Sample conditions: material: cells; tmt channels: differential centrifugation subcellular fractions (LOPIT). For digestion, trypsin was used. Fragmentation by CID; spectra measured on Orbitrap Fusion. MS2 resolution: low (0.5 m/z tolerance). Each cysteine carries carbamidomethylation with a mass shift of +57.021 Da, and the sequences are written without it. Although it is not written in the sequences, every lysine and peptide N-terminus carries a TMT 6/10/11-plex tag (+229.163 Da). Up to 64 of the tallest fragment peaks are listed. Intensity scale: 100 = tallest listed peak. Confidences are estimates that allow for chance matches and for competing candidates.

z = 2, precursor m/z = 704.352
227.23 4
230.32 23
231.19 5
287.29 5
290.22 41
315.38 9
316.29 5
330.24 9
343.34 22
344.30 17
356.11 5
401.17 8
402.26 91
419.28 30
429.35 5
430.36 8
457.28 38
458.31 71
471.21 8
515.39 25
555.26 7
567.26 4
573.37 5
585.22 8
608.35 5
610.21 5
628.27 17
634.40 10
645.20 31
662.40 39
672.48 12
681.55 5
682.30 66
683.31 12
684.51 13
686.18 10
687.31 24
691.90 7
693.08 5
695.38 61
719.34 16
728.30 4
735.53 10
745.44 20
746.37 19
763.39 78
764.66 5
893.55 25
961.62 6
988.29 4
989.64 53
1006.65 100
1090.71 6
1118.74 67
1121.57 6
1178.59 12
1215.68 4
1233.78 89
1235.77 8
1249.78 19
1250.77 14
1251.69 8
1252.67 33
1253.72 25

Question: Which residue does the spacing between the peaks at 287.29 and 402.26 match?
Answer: The gap equals 114.97 and corresponds to aspartate (D), which has a residue mass of 115.03.

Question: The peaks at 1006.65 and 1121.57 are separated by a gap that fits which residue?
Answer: A gap of 114.92 fits aspartate (D), residue mass 115.03.

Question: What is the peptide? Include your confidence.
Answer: {"GDLFTPEEDR": "99%"}

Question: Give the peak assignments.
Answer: y8 (1006.65); b2 (402.26); b9 (1233.78); b5 (763.39); b8 (1118.74); precursor-H2O²⁺ (695.38); b7 (989.64); y2 (290.22); b4 (662.40); y5 (645.20); y3 (419.28); y7 (893.55); b3 (515.39); b5-H2O (745.44); y5-NH3 (628.27); a5 (735.53); a4 (634.40); y3-H2O (401.17); a7 (961.62); y9 (1121.57); a8 (1090.71); b1 (287.29); b9-H2O (1215.68); y6-H2O (728.30)